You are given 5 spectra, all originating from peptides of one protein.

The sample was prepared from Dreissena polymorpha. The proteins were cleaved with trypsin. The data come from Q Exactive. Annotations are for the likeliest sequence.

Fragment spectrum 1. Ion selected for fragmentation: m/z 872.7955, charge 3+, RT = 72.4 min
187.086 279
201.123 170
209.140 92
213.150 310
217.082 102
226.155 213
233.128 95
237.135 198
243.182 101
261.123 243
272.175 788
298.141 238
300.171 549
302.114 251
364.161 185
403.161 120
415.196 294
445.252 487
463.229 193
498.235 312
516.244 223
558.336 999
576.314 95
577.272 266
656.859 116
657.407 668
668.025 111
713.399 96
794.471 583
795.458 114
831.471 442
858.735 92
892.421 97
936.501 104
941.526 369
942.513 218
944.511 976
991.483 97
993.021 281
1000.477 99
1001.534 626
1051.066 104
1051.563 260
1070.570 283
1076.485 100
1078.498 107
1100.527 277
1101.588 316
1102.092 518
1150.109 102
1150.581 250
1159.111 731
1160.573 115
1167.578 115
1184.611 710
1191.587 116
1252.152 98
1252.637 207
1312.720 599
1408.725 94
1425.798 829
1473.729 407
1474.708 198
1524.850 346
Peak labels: int. TV at 201.123 | int. HV-CO at 209.140 | int. DT at 217.082 | int. HV at 237.135 | a2+ at 272.175 | b2+ at 300.171 | int. WD at 302.114 | int. PEH at 364.161 | int. WDT at 403.161 | b3+ at 415.196 | y5+ at 445.252 | int. PEHV at 463.229 | b4-H2O+ at 498.235 | b4+ at 516.244 | y6+ at 558.336 | int. PEHVL at 576.314 | y12++ at 656.859 | y7+ at 657.407 | y13++ at 713.399 | y8+ at 794.471 | y15++ at 831.471 | y9+ at 941.526 | y17++ at 944.511 | y18-NH3++ at 993.021 | y18++ at 1001.534 | y19++ at 1051.066 | y10+ at 1070.570 | y20++ at 1101.588 | y20++ M+1 at 1102.092 | y21-H2O++ at 1150.109 | y21-NH3++ at 1150.581 | y21++ at 1159.111 | y11-NH3+ at 1167.578 | y11+ at 1184.611 | b10+ at 1191.587 | y22++ at 1252.152 | y12+ at 1312.720 | y13+ at 1425.798 | y14+ at 1524.850
Best hit: IWDTVNPEHVLKNEFHVLGGGVR
Match confidence: 99%

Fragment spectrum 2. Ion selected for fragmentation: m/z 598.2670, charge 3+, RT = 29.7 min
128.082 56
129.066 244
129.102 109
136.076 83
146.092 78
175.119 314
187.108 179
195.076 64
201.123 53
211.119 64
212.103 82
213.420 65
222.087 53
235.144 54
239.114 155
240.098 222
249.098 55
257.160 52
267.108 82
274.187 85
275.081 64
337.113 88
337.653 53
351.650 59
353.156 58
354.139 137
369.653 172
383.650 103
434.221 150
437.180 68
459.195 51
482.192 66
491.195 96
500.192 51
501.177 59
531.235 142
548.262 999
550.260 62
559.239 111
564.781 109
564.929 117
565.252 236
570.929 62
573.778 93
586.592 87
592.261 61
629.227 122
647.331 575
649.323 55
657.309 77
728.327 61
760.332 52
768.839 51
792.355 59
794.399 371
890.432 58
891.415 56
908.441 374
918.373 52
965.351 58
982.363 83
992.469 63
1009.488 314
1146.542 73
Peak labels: y1+ at 175.119 | b2-H2O+ at 239.114 | b2-NH3+ at 240.098 | int. EH-H2O at 249.098 | y2-NH3+ at 257.160 | int. EH at 267.108 | y2+ at 274.187 | int. NC(cam) at 275.081 | b3-H2O+ at 353.156 | b3-NH3+ at 354.139 | b6-H2O++ at 383.650 | y3+ at 434.221 | b8-H2O++ at 491.195 | b4-NH3+ at 501.177 | y4-NH3+ at 531.235 | y4+ at 548.262 | y9++ at 573.778 | precursor-H2O+++ at 592.261 | y5+ at 647.331 | y12-NH3++ at 760.332 | y12++ at 768.839 | y6+ at 794.399 | y7-NH3+ at 891.415 | y7+ at 908.441 | b8-NH3+ at 982.363 | y8-NH3+ at 992.469 | y8+ at 1009.488 | y9+ at 1146.542
Best hit: QQNM(ox)EHTNFVNC(cam)VR
Match confidence: 99%

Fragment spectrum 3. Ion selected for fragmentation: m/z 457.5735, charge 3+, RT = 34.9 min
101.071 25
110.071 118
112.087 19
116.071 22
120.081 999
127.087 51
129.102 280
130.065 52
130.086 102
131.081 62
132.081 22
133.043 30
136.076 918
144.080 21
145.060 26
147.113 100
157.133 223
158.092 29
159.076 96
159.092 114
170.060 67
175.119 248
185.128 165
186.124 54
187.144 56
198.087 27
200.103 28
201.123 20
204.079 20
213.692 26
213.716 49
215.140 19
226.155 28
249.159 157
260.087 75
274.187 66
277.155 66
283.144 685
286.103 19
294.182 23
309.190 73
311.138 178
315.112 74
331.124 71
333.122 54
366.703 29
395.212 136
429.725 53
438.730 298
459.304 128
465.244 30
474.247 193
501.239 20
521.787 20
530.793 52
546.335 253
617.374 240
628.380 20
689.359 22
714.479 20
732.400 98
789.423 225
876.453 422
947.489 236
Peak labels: imm(R-NH3) at 112.087 | imm(F) at 120.081 | int. AS-CO at 131.081 | imm(Y) at 136.076 | int. SG at 145.060 | int. IA-CO at 157.133 | y1-NH3+ at 158.092 | int. AS at 159.076 | y1+ at 175.119 | int. IA at 185.128 | int. GK at 186.124 | int. YI-CO at 249.159 | int. SGD at 260.087 | y2+ at 274.187 | int. YI at 277.155 | a2+ at 283.144 | y6++ at 309.190 | b2+ at 311.138 | int. ASGD at 331.124 | y7++ at 366.703 | y8++ at 395.212 | y9-H2O++ at 429.725 | y9++ at 438.730 | y4+ at 459.304 | y10-H2O++ at 465.244 | y10++ at 474.247 | y11-H2O++ at 521.787 | y11++ at 530.793 | y5+ at 546.335 | y6+ at 617.374 | y7+ at 732.400 | y8+ at 789.423 | y9+ at 876.453 | y10+ at 947.489
Best hit: FYIASGDASGKVR
Match confidence: 99%

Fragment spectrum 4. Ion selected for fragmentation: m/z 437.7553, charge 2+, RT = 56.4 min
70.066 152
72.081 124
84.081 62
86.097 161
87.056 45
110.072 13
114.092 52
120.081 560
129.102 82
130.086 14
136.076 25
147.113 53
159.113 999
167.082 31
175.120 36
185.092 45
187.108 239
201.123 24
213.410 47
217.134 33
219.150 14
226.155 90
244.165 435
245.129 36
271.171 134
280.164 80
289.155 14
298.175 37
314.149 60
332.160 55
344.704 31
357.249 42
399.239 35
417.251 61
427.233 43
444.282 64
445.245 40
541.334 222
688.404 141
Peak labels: imm(P) at 70.066 | imm(V) at 72.081 | imm(K-NH3) at 84.081 | imm(L/I) at 86.097 | imm(F) at 120.081 | y1-H2O+ at 129.102 | y1-NH3+ at 130.086 | y1+ at 147.113 | a2+ at 159.113 | int. PS-H2O at 167.082 | int. PS at 185.092 | b2+ at 187.108 | int. SL at 201.123 | int. FP-CO at 217.134 | y2-H2O+ at 226.155 | y2+ at 244.165 | int. FP at 245.129 | y5++ at 271.171 | int. PSL-H2O at 280.164 | int. PSL at 298.175 | int. FPS-H2O at 314.149 | int. FPS at 332.160 | y6++ at 344.704 | y3+ at 357.249 | y4+ at 444.282 | int. FPSL at 445.245 | y5+ at 541.334 | y6+ at 688.404
Best hit: SVFPSLPK
Match confidence: 99%

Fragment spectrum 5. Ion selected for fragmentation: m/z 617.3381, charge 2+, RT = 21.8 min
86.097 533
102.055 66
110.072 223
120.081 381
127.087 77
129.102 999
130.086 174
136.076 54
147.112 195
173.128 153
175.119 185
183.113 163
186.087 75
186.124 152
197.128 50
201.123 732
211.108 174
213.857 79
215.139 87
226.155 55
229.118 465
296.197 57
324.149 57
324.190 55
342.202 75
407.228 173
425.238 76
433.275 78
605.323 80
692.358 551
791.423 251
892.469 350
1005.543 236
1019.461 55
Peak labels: imm(L/I) at 86.097 | a1+ at 102.055 | y1-H2O+ at 129.102 | y1-NH3+ at 130.086 | y1+ at 147.112 | int. LT-H2O at 197.128 | a2+ at 201.123 | b2-H2O+ at 211.108 | int. LT at 215.139 | b2+ at 229.118 | b3-H2O+ at 324.190 | b3+ at 342.202 | b4-H2O+ at 425.238 | y4+ at 433.275 | y6+ at 605.323 | y7+ at 692.358 | y8+ at 791.423 | y9+ at 892.469 | y10+ at 1005.543
Best hit: EVLTVSGDKSAK
Match confidence: 99%

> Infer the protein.
Actin-interacting protein 1 (DPMN_067176, A0A9D4BL51).

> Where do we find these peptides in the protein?
SVFPSLPK (8-15), FYIASGDASGKVR (72-84), IWDTVNPEHVLKNEFHVLGGGVR (85-107), QQNMEHTNFVNCVR (184-197), EVLTVSGDKSAK (248-259).

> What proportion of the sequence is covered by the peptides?
70/607 residues (12%).